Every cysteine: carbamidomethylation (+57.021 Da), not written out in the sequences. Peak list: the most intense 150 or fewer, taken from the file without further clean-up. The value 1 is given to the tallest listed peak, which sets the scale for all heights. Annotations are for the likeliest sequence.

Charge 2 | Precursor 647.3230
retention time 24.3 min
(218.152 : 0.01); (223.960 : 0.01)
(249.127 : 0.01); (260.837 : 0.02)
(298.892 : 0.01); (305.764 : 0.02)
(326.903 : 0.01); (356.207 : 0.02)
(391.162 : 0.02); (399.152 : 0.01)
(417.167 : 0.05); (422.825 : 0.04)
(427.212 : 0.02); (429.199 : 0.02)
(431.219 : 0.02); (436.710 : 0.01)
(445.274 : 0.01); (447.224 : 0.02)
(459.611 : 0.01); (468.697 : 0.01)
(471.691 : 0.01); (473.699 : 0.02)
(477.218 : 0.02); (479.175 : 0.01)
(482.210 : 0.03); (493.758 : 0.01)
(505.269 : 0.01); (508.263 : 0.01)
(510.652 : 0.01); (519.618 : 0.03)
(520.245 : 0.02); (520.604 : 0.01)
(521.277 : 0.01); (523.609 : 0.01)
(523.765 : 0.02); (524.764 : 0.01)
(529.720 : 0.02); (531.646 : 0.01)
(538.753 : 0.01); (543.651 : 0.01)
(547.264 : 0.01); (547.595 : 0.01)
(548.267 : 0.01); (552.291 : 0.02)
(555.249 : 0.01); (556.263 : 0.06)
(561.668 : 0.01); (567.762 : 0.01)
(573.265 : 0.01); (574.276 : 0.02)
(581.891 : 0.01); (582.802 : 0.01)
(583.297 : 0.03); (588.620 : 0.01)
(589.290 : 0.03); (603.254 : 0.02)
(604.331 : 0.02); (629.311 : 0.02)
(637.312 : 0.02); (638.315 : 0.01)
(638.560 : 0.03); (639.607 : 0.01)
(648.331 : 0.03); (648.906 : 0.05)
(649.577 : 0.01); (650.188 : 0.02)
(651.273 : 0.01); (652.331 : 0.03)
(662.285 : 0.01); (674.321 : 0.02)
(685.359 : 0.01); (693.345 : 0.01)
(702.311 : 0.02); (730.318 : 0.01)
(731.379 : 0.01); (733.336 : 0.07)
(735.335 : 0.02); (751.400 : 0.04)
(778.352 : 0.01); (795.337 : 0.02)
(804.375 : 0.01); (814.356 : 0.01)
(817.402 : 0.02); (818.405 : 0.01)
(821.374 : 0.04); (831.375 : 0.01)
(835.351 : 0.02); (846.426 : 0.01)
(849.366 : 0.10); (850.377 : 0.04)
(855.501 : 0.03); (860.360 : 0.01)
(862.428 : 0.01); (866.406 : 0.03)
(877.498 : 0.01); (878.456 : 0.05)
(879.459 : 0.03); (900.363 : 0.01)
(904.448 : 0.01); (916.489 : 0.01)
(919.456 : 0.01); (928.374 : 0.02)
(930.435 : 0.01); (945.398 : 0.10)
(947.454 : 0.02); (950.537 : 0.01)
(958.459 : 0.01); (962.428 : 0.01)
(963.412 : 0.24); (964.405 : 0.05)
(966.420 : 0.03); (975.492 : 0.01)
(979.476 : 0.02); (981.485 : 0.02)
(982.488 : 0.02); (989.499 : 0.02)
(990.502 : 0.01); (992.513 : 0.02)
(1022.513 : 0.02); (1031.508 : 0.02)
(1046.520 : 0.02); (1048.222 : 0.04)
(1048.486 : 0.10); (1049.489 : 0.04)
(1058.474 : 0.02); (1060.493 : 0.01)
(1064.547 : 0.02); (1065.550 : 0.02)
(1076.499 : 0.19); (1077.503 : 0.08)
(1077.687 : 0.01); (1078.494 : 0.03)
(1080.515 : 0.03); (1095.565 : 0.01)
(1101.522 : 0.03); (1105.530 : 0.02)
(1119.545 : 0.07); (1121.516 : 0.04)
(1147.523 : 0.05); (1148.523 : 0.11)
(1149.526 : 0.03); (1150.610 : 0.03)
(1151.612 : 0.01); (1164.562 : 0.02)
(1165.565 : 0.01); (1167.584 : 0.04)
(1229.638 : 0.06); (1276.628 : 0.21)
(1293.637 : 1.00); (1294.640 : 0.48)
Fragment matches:
* 218.152 = y2
* 391.162 = FEN internal
* 399.152 = b4-H2O
* 417.167 = b4
* 445.274 = y4
* 473.699 = b8-NH3++
* 482.210 = b8++
* 523.765 = y9-NH3++
* 538.753 = b9++
* 547.264 = RFEN internal
* 548.267 = RFEN internal 13C
* 555.249 = b5-H2O
* 573.265 = b5
* 574.276 = b10++
* 582.802 = y10++
* 702.311 = b6-H2O
* 821.374 = a7
* 831.375 = b7-H2O
* 849.366 = b7
* 850.377 = b7 13C
* 877.498 = y7
* 945.398 = b8-H2O
* 963.412 = b8
* 975.492 = y8-NH3
* 992.513 = y8
* 1046.520 = y9-NH3
* 1058.474 = b9-H2O
* 1076.499 = b9
* 1077.503 = b9 13C
* 1119.545 = a10
* 1147.523 = b10
* 1293.637 = parent
* 1294.640 = parent 13C
Leading candidate: ETADRFENIAK, probability 99%
PTMs: none | Formula: C55H88N16O20 | Precursor error: -3.6 ppm | Matched intensity: 51% | Precursor neutral mass: 1292.631 Da | Order taken from the database: T2-A3, F6-E7

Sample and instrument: Digestion protease: trypsin. Acquired on timsTOF Pro.